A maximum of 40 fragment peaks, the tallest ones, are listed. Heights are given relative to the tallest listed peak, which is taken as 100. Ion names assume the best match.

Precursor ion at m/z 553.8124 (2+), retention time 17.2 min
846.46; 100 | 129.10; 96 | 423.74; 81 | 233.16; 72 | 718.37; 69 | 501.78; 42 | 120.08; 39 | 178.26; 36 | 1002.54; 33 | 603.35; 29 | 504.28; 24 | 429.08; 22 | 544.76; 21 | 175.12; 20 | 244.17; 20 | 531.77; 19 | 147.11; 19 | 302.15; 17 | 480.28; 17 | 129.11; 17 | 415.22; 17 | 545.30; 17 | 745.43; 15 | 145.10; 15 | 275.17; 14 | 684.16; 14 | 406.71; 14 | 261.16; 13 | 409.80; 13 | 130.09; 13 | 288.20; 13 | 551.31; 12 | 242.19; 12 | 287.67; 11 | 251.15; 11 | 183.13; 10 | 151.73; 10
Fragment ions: immonium F = 120.08, y1-H2O = 129.10, y1-NH3 = 130.09, y1 = 147.11, a2 = 233.16, int LK = 242.19, b2 = 261.16, y2 = 275.17, y7-NH3 2+ = 415.22, y7 2+ = 423.74, y8 2+ = 480.28, b4 = 504.28, precursor-NH3 2+ = 545.30, b5 = 603.35, y6 = 718.37, y7 = 846.46
Top hit: FLKDVTQQK, very strong, 99%
Error: -2.6 ppm
Source protein: Cytochrome P450 2C70 (Cyp2c70, Q91W64)
Neutral mass: 1105.610 Da
Order not shown by the fragments: T6-Q7

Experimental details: The material is from Mus musculus. Sample details: material: liver; time: adult; extract: 80S ribosome (monosome) proteins. Enzyme: trypsin. Spectra were recorded on Orbitrap Fusion Lumos using HCD fragmentation.